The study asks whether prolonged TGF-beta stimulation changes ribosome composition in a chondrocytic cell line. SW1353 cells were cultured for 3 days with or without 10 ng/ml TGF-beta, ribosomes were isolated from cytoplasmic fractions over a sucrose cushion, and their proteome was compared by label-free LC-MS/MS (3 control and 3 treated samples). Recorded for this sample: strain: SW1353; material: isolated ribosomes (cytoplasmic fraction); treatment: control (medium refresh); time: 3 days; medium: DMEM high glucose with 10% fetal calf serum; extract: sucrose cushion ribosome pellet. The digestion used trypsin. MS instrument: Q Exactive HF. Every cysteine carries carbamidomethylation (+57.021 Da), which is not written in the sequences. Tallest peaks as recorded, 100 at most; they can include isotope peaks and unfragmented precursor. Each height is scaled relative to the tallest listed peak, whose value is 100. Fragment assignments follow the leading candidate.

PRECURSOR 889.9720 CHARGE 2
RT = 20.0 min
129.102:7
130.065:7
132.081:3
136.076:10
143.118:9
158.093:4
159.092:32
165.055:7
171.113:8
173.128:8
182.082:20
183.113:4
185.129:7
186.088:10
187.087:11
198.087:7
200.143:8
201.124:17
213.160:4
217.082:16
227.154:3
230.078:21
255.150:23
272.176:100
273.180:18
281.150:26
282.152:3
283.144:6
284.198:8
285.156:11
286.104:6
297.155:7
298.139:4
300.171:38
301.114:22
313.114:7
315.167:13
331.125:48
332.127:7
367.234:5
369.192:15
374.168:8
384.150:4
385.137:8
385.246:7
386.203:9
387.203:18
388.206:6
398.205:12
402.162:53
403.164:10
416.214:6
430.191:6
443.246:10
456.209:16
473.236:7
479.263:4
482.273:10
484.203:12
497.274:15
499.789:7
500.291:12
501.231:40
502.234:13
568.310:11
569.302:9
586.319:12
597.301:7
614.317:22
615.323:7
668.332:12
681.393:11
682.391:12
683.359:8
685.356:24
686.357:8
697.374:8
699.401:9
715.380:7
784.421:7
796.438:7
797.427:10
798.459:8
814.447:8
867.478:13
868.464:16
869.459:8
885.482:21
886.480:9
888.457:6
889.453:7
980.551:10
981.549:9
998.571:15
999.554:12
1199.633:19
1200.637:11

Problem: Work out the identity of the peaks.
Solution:
mz,ion
182.082,y1
281.150,y2
300.171,b2
387.203,b3
500.291,b4
715.380,b6
814.447,b7
885.482,b8
998.571,b9
369.192,b3-H2O
482.273,b4-H2O
597.301,b5-NH3
697.374,b6-H2O
796.438,b7-H2O
797.427,b7-NH3
867.478,b8-H2O
868.464,b8-NH3
980.551,b9-H2O
272.176,a2
284.198,VAL internal
285.156,NAV internal
297.155,SLN-H2O internal
301.114,DNA internal
313.114,TDN-H2O internal
315.167,SLN internal
331.125,TDN internal
385.246,TVAL internal
386.203,NTVA internal
402.162,TDNA internal
416.214,SLNT internal
430.191,VTDN internal
136.076,Imm-Y
159.092,Imm-W
273.180,a2 isotope
282.152,y2 isotope
332.127,TDN internal isotope
388.206,b3 isotope
403.164,TDNA internal isotope
886.480,b8 isotope
981.549,b9-H2O isotope

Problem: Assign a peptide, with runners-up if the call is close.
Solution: WISLNTVALVTDNAVY
How sure: confident, 99%

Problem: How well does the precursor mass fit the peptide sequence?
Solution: By calculation the m/z is 889.9698, which means an error of +2.5 ppm.

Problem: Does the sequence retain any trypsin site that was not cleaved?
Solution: Count: 0.